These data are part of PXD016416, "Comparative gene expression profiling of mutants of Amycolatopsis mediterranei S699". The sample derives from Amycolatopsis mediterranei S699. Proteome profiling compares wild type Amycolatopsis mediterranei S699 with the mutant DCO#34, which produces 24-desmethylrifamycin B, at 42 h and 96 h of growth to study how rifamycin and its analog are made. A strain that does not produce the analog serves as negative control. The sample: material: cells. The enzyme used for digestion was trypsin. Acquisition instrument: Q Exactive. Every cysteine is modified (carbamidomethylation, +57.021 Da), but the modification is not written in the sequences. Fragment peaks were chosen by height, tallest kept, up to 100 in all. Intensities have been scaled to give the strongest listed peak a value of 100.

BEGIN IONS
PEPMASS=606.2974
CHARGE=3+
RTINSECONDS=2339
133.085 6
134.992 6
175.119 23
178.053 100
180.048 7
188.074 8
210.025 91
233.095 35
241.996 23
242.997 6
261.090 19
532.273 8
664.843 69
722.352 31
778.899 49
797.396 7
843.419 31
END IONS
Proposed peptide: MEIDSRPVEIDEVER (0.90)
Modified residues: none; Precursor mass error: +1.7 ppm; Matched intensity: 51%; Protein match: Chaperone protein ClpB (clpB, A0A9R0P8C6); Location: 406-420; Neutral mass: 1815.870 Da
Fragment matches: 175.119 is y(1); 532.273 is y(4); 664.843 is y(11)²⁺; 722.352 is y(12)²⁺; 778.899 is y(13)²⁺; 843.419 is y(14)²⁺; 261.090 is b(2); 233.095 is a(2)